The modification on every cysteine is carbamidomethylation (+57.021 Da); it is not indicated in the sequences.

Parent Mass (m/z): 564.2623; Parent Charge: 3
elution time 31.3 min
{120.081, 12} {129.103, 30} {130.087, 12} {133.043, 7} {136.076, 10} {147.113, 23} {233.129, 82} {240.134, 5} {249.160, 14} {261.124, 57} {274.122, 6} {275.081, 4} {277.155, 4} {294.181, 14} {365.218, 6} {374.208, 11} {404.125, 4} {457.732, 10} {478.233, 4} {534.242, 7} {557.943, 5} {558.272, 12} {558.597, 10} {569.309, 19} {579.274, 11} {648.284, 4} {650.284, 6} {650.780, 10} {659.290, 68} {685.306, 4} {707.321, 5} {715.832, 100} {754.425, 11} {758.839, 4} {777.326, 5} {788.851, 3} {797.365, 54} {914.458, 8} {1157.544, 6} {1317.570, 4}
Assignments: 147.113 (y1 +K), 294.181 (y2 +F), 365.218 (y3 +A), 569.309 (y5 +GF), 754.425 (y7 +GK), 914.458 (y8 +C), 457.732 (y8^2+), 1157.544 (y10 +NE), 579.274 (y10^2+), 1317.570 (y11 +C), 659.290 (y11^2+), 715.832 (y12^2+ +I), 797.365 (y13^2+ +Y), 261.124 (b2 +PY), 374.208 (b3 +I), 534.242 (b4 +C), 648.284 (b5 +N), 777.326 (b6 +E), 129.103 (y1-H2O), 130.087 (y1-NH3), 277.155 (y2-NH3), 650.284 (y11-H2O^2+), 650.780 (y11-NH3^2+), 707.321 (y12-NH3^2+), 788.851 (y13-NH3^2+), 233.129 (a2), 274.122 (internal IC), 275.081 (internal CN), 404.125 (internal CNE), 120.081 (imm F), 133.043 (imm C(cam)), 136.076 (imm Y)
Peptide call: PYICNECGKGFAFK
ID confidence: 99%
Modifications: only the fixed ones | Error: +0.4 ppm | Cleavages seen: 11 of 13 | Precursor neutral mass: 1689.765 Da | Residues the ladder does not order: G8-K9, G10-F11

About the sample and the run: The sample: run type: standard. Peptides were fragmented with HCD. Sample: chemically synthesised peptides.